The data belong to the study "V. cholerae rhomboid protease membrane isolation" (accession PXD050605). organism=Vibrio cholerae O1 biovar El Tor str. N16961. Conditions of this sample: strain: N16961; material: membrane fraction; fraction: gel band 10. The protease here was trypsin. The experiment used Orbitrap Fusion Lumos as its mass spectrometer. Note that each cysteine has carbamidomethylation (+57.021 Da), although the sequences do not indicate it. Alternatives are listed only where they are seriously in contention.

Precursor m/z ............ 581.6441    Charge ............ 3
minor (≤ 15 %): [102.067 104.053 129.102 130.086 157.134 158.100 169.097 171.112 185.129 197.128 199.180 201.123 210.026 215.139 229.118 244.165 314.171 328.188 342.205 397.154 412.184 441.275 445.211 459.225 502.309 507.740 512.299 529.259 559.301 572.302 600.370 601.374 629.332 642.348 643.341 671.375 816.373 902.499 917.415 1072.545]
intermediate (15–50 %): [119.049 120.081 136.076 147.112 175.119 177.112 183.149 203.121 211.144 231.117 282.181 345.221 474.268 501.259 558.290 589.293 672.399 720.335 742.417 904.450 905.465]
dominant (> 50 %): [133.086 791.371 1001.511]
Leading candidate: MVVDLIAPIAMDEGLR
Estimated confidence: 0.99
Other possibilities: none
PTMs: none
Elemental formula: C76H131N19O23S2
Mass error: -0.1 ppm
Matched intensity: 59%
Bond coverage: 12 of 15
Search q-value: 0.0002
Measured neutral mass: 1741.910 Da
Stretches of unproven order: M1-V2, V3-D4, G14-L15
Labelled peaks: [(175.119, "y1"), (345.221, "y3"), (474.268, "y4"), (589.293, "y5"), (720.335, "y6"), (791.371, "y7"), (904.450, "y8"), (1001.511, "y9"), (501.259, "y9++"), (1072.545, "y10"), (231.117, "b2"), (445.211, "b4"), (558.290, "b5"), (671.375, "b6"), (742.417, "b7"), (203.121, "a2"), (157.134, "internal-IA-CO"), (169.097, "internal-AP"), (171.112, "internal-GL"), (183.149, "internal-PI-CO"), (185.129, "internal-IA"), (201.123, "internal-DL-CO"), (211.144, "internal-PI"), (229.118, "internal-DL"), (282.181, "internal-IAP"), (314.171, "internal-VVD"), (328.188, "internal-VDL"), (104.053, "immonium M")]